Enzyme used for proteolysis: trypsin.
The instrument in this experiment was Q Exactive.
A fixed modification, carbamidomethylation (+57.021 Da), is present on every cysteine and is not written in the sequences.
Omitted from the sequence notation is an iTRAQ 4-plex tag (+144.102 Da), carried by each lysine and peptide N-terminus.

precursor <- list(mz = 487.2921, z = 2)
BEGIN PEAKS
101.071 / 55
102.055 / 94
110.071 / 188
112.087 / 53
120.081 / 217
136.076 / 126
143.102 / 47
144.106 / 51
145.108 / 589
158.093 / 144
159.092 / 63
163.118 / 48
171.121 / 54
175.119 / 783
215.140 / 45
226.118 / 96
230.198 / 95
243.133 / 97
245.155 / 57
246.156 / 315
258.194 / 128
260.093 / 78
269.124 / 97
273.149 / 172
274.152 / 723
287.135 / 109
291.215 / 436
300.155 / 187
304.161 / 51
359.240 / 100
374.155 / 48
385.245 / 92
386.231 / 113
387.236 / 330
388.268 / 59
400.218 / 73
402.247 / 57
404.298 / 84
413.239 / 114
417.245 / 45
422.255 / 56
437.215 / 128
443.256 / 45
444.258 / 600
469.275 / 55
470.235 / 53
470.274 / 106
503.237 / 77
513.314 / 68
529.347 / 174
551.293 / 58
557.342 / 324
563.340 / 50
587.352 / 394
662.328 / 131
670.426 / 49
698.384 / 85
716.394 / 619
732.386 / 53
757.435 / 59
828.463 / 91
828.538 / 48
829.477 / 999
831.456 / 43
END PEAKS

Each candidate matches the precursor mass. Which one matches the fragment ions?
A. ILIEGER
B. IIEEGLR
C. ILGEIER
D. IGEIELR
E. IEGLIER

E

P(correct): 0.98
Peak labels: immonium E (102.06) | immonium R-NH3 (112.09) | intact tag (145.11) | y(1)-NH3+ (158.09) | y(1)+ (175.12) | a(1)+ (230.20) | b(1)+ (258.19) | y(2)-NH3+ (287.14) | EGL internal (300.16) | y(2)+ (304.16) | a(2)+ (359.24) | b(2)+ (387.24) | y(3)-NH3+ (400.22) | EGLI internal (413.24) | y(3)+ (417.25) | b(3)+ (444.26) | a(4)+ (529.35) | b(4)+ (557.34) | y(5)+ (587.35) | b(5)+ (670.43) | y(6)-H2O+ (698.38) | y(6)+ (716.39)